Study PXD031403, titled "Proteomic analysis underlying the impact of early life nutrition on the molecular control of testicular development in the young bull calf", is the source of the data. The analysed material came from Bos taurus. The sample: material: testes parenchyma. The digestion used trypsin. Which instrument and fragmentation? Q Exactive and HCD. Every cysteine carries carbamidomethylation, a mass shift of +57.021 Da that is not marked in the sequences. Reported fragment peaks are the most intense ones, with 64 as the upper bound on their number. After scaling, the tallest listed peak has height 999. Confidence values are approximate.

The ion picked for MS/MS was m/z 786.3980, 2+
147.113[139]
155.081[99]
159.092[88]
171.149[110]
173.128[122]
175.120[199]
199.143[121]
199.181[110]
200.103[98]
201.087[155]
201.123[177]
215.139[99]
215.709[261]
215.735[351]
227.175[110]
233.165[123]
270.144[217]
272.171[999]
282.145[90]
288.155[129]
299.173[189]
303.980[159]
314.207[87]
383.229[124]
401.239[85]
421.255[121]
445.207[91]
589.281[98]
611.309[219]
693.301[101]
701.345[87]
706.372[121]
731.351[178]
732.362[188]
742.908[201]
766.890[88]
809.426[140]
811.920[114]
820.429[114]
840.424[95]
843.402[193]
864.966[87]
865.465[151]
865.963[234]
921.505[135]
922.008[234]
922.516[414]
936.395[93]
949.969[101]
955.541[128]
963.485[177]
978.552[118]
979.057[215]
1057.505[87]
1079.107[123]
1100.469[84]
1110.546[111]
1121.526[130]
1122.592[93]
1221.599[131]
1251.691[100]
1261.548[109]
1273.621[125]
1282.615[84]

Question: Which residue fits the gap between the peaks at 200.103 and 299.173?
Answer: Gap: 99.070 | Match: valine (V) | Residue mass: 99.068

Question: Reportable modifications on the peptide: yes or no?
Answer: Modifications to report: none.

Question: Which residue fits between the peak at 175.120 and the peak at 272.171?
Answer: The gap equals 97.051 and corresponds to proline (P), which has a residue mass of 97.053.

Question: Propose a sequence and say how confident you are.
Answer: QAVYFFNTTLDPR, very high

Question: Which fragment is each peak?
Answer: 272.171 y2 | 175.120 y1 | 299.173 b3 | 963.485 y8 | 1273.621 y10 | 1110.546 y9 | 200.103 b2 | 445.207 b4-NH3 | 282.145 b3-NH3 | 1282.615 b11-H2O

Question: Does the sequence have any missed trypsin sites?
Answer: No.

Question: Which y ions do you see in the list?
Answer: y1, y2, y8, y9 and y10.

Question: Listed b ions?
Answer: b2 and b3.